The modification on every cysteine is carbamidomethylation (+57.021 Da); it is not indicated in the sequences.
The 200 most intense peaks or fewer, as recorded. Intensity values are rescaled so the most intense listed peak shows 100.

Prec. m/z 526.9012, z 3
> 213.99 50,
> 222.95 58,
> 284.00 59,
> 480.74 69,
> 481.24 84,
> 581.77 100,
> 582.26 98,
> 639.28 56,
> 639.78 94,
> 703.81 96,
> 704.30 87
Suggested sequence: ATEDSDELEEERR - fairly confident
Calculated mass: 1577.6805 Da; Protein match: ATP-dependent DNA helicase (pcrA, A0A0H2UPX1); Residues: 587-599; Organism: Streptococcus pneumoniae; Observed mass: 1577.682 Da
Annotated peaks:
| m/z | ion |
|---|---|
| 480.74 | y7++ |
| 481.24 | y7++ 13C |
| 581.77 | y9++ |
| 639.28 | y10++ |
| 703.81 | y11++ |
| 704.30 | y11++ 13C |

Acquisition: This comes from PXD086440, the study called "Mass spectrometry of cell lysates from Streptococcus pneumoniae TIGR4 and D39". Species listed for the study: Streptococcus pneumoniae TIGR4 and Streptococcus pneumoniae D39. The enzyme used for digestion was trypsin. Note that the instrument was Q Exactive HF.